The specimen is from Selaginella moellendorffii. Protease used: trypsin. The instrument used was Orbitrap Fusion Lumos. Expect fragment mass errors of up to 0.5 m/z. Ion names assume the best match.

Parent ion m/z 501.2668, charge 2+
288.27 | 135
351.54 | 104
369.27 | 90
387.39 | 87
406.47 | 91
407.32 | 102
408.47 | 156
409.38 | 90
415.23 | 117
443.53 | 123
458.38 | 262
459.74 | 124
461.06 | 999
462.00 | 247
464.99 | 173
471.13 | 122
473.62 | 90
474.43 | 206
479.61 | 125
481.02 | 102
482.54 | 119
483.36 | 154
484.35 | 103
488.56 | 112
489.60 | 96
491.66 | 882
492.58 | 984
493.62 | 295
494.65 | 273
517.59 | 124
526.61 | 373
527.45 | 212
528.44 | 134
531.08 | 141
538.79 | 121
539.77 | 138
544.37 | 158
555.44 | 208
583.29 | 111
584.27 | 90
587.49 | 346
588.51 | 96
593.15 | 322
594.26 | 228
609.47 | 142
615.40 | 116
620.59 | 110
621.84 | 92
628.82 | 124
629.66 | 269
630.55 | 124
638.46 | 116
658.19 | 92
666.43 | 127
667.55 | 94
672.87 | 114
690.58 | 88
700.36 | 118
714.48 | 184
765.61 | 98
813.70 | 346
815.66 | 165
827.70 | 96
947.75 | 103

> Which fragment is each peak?
288.27 (y2+); 387.39 (y3+); 458.38 (y4+); 587.49 (y5+); 815.66 (y7+); 408.47 (y7++); 415.23 (b4+); 544.37 (b5+); 615.40 (b6+); 714.48 (b7+); 492.58 (precursor-H2O++); 588.51 (y5+ iso1)

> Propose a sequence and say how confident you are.
1) ADDLEAVLR | 99%

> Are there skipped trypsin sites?
Zero.

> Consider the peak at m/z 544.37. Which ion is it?
The ion b5+ accounts for m/z 544.37: the first 5 residues (ADDLE), charge 1+.